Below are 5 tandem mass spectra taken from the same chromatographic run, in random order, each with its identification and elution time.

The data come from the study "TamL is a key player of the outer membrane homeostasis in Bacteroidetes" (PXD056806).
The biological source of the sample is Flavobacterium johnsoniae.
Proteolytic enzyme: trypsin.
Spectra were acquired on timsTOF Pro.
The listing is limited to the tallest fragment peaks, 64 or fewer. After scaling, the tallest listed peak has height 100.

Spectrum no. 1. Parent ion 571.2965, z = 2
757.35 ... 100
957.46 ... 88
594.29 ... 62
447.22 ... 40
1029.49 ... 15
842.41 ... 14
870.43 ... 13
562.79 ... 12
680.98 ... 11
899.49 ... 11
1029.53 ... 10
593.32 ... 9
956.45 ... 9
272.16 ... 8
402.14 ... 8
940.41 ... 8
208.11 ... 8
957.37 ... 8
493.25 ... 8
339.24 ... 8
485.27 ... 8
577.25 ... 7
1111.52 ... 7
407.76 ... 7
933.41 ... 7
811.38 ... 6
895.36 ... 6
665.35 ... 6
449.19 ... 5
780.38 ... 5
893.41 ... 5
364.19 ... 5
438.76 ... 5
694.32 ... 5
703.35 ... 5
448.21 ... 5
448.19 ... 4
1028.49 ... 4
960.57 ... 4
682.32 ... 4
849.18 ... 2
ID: IASIYFGNEK, 99%
Fragment annotation:
757.35 ... 100 [y(6)]
957.46 ... 88 [y(8)]
594.29 ... 62 [y(5)]
447.22 ... 40 [y(4)]
1029.49 ... 15 [unassigned]
842.41 ... 14 [unassigned]
870.43 ... 13 [y(7)]
562.79 ... 12 [parent-NH3++]
680.98 ... 11 [unassigned]
899.49 ... 11 [unassigned]
1029.53 ... 10 [unassigned]
593.32 ... 9 [unassigned]
956.45 ... 9 [unassigned]
272.16 ... 8 [b(3)]
402.14 ... 8 [unassigned]
940.41 ... 8 [unassigned]
208.11 ... 8 [unassigned]
957.37 ... 8 [unassigned]
493.25 ... 8 [unassigned]
339.24 ... 8 [unassigned]
485.27 ... 8 [unassigned]
577.25 ... 7 [y(5)-NH3]
1111.52 ... 7 [unassigned]
407.76 ... 7 [unassigned]
933.41 ... 7 [unassigned]
811.38 ... 6 [unassigned]
895.36 ... 6 [unassigned]
665.35 ... 6 [unassigned]
449.19 ... 5 [unassigned]
780.38 ... 5 [unassigned]
893.41 ... 5 [unassigned]
364.19 ... 5 [unassigned]
438.76 ... 5 [unassigned]
694.32 ... 5 [unassigned]
703.35 ... 5 [unassigned]
448.21 ... 5 [unassigned]
448.19 ... 4 [unassigned]
1028.49 ... 4 [y(9)]
960.57 ... 4 [unassigned]
682.32 ... 4 [unassigned]
849.18 ... 2 [unassigned]
Eluted at 47.6 min

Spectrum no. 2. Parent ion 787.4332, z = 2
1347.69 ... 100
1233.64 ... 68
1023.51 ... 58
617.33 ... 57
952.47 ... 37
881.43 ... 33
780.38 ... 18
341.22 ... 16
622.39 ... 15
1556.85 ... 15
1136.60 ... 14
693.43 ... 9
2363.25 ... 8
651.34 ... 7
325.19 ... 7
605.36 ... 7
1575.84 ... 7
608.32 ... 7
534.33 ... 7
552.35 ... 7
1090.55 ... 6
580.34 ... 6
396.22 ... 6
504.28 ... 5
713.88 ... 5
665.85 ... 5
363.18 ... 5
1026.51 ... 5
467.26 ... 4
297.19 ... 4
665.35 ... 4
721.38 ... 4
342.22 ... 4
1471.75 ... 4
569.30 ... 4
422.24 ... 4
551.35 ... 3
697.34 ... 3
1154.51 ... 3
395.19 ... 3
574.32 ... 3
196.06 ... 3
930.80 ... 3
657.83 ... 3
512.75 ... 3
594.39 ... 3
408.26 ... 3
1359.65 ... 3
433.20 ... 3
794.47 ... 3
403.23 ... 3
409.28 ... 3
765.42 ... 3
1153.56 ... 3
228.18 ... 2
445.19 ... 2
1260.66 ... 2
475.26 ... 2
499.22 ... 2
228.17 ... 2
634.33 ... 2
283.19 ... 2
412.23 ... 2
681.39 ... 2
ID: ILNPIAATEFTLDR, 99%
Fragment annotation:
1347.69 ... 100 [y(12)]
1233.64 ... 68 [y(11)]
1023.51 ... 58 [y(9)]
617.33 ... 57 [y(11)++]
952.47 ... 37 [y(8)]
881.43 ... 33 [y(7)]
780.38 ... 18 [y(6)]
341.22 ... 16 [b(3)]
622.39 ... 15 [b(6)]
1556.85 ... 15 [unassigned]
1136.60 ... 14 [y(10)]
693.43 ... 9 [b(7)]
2363.25 ... 8 [unassigned]
651.34 ... 7 [y(5)]
325.19 ... 7 [LNP internal]
605.36 ... 7 [b(6)-NH3]
1575.84 ... 7 [unassigned]
608.32 ... 7 [y(11)-H2O++]
534.33 ... 7 [b(5)-NH3]
552.35 ... 7 [unassigned]
1090.55 ... 6 [unassigned]
580.34 ... 6 [unassigned]
396.22 ... 6 [NPIA internal]
504.28 ... 5 [y(4)]
713.88 ... 5 [unassigned]
665.85 ... 5 [y(12)-H2O++ M+1]
363.18 ... 5 [unassigned]
1026.51 ... 5 [unassigned]
467.26 ... 4 [unassigned]
297.19 ... 4 [unassigned]
665.35 ... 4 [y(12)-H2O++]
721.38 ... 4 [unassigned]
342.22 ... 4 [unassigned]
1471.75 ... 4 [unassigned]
569.30 ... 4 [unassigned]
422.24 ... 4 [unassigned]
551.35 ... 3 [b(5)]
697.34 ... 3 [unassigned]
1154.51 ... 3 [unassigned]
395.19 ... 3 [unassigned]
574.32 ... 3 [unassigned]
196.06 ... 3 [unassigned]
930.80 ... 3 [unassigned]
657.83 ... 3 [unassigned]
512.75 ... 3 [unassigned]
594.39 ... 3 [unassigned]
408.26 ... 3 [unassigned]
1359.65 ... 3 [unassigned]
433.20 ... 3 [unassigned]
794.47 ... 3 [b(8)]
403.23 ... 3 [y(3)]
409.28 ... 3 [unassigned]
765.42 ... 3 [unassigned]
1153.56 ... 3 [unassigned]
228.18 ... 2 [unassigned]
445.19 ... 2 [unassigned]
1260.66 ... 2 [unassigned]
475.26 ... 2 [unassigned]
499.22 ... 2 [unassigned]
228.17 ... 2 [unassigned]
634.33 ... 2 [y(5)-NH3]
283.19 ... 2 [unassigned]
412.23 ... 2 [unassigned]
681.39 ... 2 [unassigned]
Eluted at 76.6 min

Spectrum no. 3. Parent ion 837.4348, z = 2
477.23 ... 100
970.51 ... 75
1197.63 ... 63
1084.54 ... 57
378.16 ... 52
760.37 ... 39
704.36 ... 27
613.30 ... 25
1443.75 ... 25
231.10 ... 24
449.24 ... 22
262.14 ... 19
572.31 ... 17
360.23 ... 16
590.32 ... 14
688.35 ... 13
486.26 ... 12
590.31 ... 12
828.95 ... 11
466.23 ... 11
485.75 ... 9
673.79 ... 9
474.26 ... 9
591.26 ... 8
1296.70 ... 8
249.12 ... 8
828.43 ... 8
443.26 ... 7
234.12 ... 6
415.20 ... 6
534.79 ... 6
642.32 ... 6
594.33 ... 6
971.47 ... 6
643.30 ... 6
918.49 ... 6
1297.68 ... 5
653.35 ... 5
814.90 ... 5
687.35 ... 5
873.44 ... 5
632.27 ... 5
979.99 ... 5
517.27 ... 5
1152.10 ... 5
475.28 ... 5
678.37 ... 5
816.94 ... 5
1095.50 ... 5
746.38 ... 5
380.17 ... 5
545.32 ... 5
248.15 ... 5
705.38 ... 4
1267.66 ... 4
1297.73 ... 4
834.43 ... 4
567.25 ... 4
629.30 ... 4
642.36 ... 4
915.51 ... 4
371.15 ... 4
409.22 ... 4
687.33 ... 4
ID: TEFVINPIFFGFDK, 99%
Fragment annotation:
477.23 ... 100 [b(4)]
970.51 ... 75 [y(8)]
1197.63 ... 63 [y(10)]
1084.54 ... 57 [y(9)]
378.16 ... 52 [b(3)]
760.37 ... 39 [y(6)]
704.36 ... 27 [b(6)]
613.30 ... 25 [y(5)]
1443.75 ... 25 [y(12)]
231.10 ... 24 [b(2)]
449.24 ... 22 [a(4)]
262.14 ... 19 [y(2)]
572.31 ... 17 [b(5)-H2O]
360.23 ... 16 [FVI internal]
590.32 ... 14 [b(5)]
688.35 ... 13 [unassigned]
486.26 ... 12 [unassigned]
590.31 ... 12 [unassigned]
828.95 ... 11 [unassigned]
466.23 ... 11 [y(4)]
485.75 ... 9 [y(8)++]
673.79 ... 9 [unassigned]
474.26 ... 9 [unassigned]
591.26 ... 8 [unassigned]
1296.70 ... 8 [y(11)]
249.12 ... 8 [unassigned]
828.43 ... 8 [parent-H2O++]
443.26 ... 7 [unassigned]
234.12 ... 6 [unassigned]
415.20 ... 6 [unassigned]
534.79 ... 6 [unassigned]
642.32 ... 6 [unassigned]
594.33 ... 6 [unassigned]
971.47 ... 6 [unassigned]
643.30 ... 6 [unassigned]
918.49 ... 6 [unassigned]
1297.68 ... 5 [unassigned]
653.35 ... 5 [unassigned]
814.90 ... 5 [unassigned]
687.35 ... 5 [unassigned]
873.44 ... 5 [y(7)]
632.27 ... 5 [unassigned]
979.99 ... 5 [unassigned]
517.27 ... 5 [unassigned]
1152.10 ... 5 [unassigned]
475.28 ... 5 [unassigned]
678.37 ... 5 [unassigned]
816.94 ... 5 [unassigned]
1095.50 ... 5 [unassigned]
746.38 ... 5 [unassigned]
380.17 ... 5 [unassigned]
545.32 ... 5 [unassigned]
248.15 ... 5 [unassigned]
705.38 ... 4 [unassigned]
1267.66 ... 4 [unassigned]
1297.73 ... 4 [unassigned]
834.43 ... 4 [unassigned]
567.25 ... 4 [unassigned]
629.30 ... 4 [unassigned]
642.36 ... 4 [unassigned]
915.51 ... 4 [unassigned]
371.15 ... 4 [unassigned]
409.22 ... 4 [y(3)]
687.33 ... 4 [b(6)-NH3]
Eluted at 82.5 min

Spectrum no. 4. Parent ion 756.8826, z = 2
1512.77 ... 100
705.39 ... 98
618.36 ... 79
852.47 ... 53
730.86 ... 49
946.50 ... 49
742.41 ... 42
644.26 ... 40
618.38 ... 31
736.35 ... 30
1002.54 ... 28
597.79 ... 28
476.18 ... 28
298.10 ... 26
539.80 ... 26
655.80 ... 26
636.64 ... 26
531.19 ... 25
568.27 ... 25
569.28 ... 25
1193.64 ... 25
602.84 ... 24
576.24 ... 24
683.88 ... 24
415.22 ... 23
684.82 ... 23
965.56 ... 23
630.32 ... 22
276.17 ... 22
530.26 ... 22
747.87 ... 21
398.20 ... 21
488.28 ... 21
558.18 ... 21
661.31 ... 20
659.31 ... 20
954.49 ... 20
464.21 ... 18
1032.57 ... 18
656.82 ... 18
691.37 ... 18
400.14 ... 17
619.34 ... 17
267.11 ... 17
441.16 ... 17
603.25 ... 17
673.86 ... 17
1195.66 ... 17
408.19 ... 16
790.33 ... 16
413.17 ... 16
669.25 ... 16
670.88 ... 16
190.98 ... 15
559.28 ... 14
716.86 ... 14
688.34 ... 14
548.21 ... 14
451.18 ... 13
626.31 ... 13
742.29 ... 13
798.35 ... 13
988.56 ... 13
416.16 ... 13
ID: MSTNNLFSPFNLK, 99%
Fragment annotation:
1512.77 ... 100 [parent]
705.39 ... 98 [y(6)]
618.36 ... 79 [y(5)]
852.47 ... 53 [y(7)]
730.86 ... 49 [unassigned]
946.50 ... 49 [unassigned]
742.41 ... 42 [unassigned]
644.26 ... 40 [b(6)-NH3]
618.38 ... 31 [unassigned]
736.35 ... 30 [unassigned]
1002.54 ... 28 [unassigned]
597.79 ... 28 [unassigned]
476.18 ... 28 [unassigned]
298.10 ... 26 [unassigned]
539.80 ... 26 [unassigned]
655.80 ... 26 [unassigned]
636.64 ... 26 [unassigned]
531.19 ... 25 [b(5)-NH3]
568.27 ... 25 [unassigned]
569.28 ... 25 [unassigned]
1193.64 ... 25 [y(10)]
602.84 ... 24 [unassigned]
576.24 ... 24 [unassigned]
683.88 ... 24 [unassigned]
415.22 ... 23 [unassigned]
684.82 ... 23 [unassigned]
965.56 ... 23 [y(8)]
630.32 ... 22 [unassigned]
276.17 ... 22 [unassigned]
530.26 ... 22 [unassigned]
747.87 ... 21 [parent-H2O++]
398.20 ... 21 [unassigned]
488.28 ... 21 [unassigned]
558.18 ... 21 [unassigned]
661.31 ... 20 [unassigned]
659.31 ... 20 [unassigned]
954.49 ... 20 [unassigned]
464.21 ... 18 [unassigned]
1032.57 ... 18 [unassigned]
656.82 ... 18 [unassigned]
691.37 ... 18 [y(12)++]
400.14 ... 17 [unassigned]
619.34 ... 17 [unassigned]
267.11 ... 17 [unassigned]
441.16 ... 17 [unassigned]
603.25 ... 17 [unassigned]
673.86 ... 17 [unassigned]
1195.66 ... 17 [unassigned]
408.19 ... 16 [unassigned]
790.33 ... 16 [unassigned]
413.17 ... 16 [unassigned]
669.25 ... 16 [unassigned]
670.88 ... 16 [unassigned]
190.98 ... 15 [unassigned]
559.28 ... 14 [unassigned]
716.86 ... 14 [unassigned]
688.34 ... 14 [unassigned]
548.21 ... 14 [b(5)]
451.18 ... 13 [unassigned]
626.31 ... 13 [unassigned]
742.29 ... 13 [unassigned]
798.35 ... 13 [unassigned]
988.56 ... 13 [unassigned]
416.16 ... 13 [b(4)-H2O]
Eluted at 75.3 min

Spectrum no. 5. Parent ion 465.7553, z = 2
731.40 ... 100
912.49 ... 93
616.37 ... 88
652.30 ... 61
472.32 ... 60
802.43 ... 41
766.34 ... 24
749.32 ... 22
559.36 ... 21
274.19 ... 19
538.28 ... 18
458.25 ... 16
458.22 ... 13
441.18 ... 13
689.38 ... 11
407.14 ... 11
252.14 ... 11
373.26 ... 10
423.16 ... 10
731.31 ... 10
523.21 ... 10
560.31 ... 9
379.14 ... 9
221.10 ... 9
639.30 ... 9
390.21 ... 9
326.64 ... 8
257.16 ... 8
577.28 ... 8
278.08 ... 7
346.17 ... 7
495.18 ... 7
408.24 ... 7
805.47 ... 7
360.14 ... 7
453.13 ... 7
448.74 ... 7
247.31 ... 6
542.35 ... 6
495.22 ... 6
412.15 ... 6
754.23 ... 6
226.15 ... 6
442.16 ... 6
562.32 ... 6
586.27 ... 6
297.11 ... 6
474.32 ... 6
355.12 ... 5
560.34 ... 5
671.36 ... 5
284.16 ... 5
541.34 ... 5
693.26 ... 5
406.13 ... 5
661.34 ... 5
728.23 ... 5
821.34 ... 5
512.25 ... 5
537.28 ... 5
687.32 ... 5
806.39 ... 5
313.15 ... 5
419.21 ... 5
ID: QADGSVVVR, 99%
Fragment annotation:
731.40 ... 100 [y(7)]
912.49 ... 93 [unassigned]
616.37 ... 88 [y(6)]
652.30 ... 61 [unassigned]
472.32 ... 60 [y(4)]
802.43 ... 41 [y(8)]
766.34 ... 24 [unassigned]
749.32 ... 22 [unassigned]
559.36 ... 21 [y(5)]
274.19 ... 19 [y(2)]
538.28 ... 18 [unassigned]
458.25 ... 16 [unassigned]
458.22 ... 13 [unassigned]
441.18 ... 13 [b(5)-H2O]
689.38 ... 11 [unassigned]
407.14 ... 11 [unassigned]
252.14 ... 11 [unassigned]
373.26 ... 10 [y(3)]
423.16 ... 10 [unassigned]
731.31 ... 10 [unassigned]
523.21 ... 10 [unassigned]
560.31 ... 9 [unassigned]
379.14 ... 9 [unassigned]
221.10 ... 9 [unassigned]
639.30 ... 9 [b(7)-H2O]
390.21 ... 9 [unassigned]
326.64 ... 8 [unassigned]
257.16 ... 8 [y(2)-NH3]
577.28 ... 8 [unassigned]
278.08 ... 7 [unassigned]
346.17 ... 7 [unassigned]
495.18 ... 7 [unassigned]
408.24 ... 7 [unassigned]
805.47 ... 7 [unassigned]
360.14 ... 7 [unassigned]
453.13 ... 7 [unassigned]
448.74 ... 7 [unassigned]
247.31 ... 6 [unassigned]
542.35 ... 6 [unassigned]
495.22 ... 6 [unassigned]
412.15 ... 6 [unassigned]
754.23 ... 6 [unassigned]
226.15 ... 6 [unassigned]
442.16 ... 6 [b(5)-NH3]
562.32 ... 6 [unassigned]
586.27 ... 6 [unassigned]
297.11 ... 6 [b(3)-H2O]
474.32 ... 6 [unassigned]
355.12 ... 5 [b(4)-NH3]
560.34 ... 5 [unassigned]
671.36 ... 5 [unassigned]
284.16 ... 5 [unassigned]
541.34 ... 5 [y(5)-H2O]
693.26 ... 5 [unassigned]
406.13 ... 5 [unassigned]
661.34 ... 5 [unassigned]
728.23 ... 5 [unassigned]
821.34 ... 5 [unassigned]
512.25 ... 5 [unassigned]
537.28 ... 5 [unassigned]
687.32 ... 5 [unassigned]
806.39 ... 5 [unassigned]
313.15 ... 5 [unassigned]
419.21 ... 5 [unassigned]
Eluted at 12.6 min